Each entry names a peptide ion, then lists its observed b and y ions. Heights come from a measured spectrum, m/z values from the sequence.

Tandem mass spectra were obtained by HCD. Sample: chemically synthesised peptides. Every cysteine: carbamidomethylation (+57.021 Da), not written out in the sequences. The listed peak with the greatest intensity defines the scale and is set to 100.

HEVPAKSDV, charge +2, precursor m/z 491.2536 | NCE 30
118.086; 8 = y1+
233.113; 9 = y2+
267.109; 100 = b2+
320.145; 11 = y3+
366.177; 71 = b3+
375.201; 24 = b7++
432.714; 67 = b8++
448.240; 17 = y4+
534.267; 25 = b5+
616.330; 84 = y6+
662.362; 8 = b6+
715.398; 48 = y7+
844.441; 17 = y8+

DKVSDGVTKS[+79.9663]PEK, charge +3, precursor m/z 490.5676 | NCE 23
147.113; 14 = y1+
244.129; 17 = b2+
343.198; 8 = b3+
373.208; 28 = y3+
385.178; 22 = y6++
401.701; 5 = b8++
463.223; 34 = y8++
545.257; 16 = b5+
549.247; 13 = b10++
564.253; 35 = y10++
602.278; 22 = b6+
613.787; 100 = y11++
662.295; 18 = b12++
668.302; 7 = y5+
701.346; 13 = b7+
769.349; 23 = y6+
802.394; 4 = b8+

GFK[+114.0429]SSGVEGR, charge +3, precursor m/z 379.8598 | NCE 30
175.119; 16 = y1+
205.097; 6 = b2+
230.629; 3 = y4++
232.140; 38 = y2+
302.656; 2 = y6++
361.183; 100 = y3+
447.235; 9 = b3+
460.251; 12 = y4+
467.241; 2 = y8++
517.273; 33 = y5+
604.305; 22 = y6+
621.299; 5 = b5+
678.321; 12 = b6+
691.337; 25 = y7+

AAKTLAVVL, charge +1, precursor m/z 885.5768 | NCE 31
271.176; 20 = b3+
372.224; 22 = b4+
485.308; 32 = b5+
556.345; 52 = b6+
655.414; 100 = b7+
754.482; 37 = b8+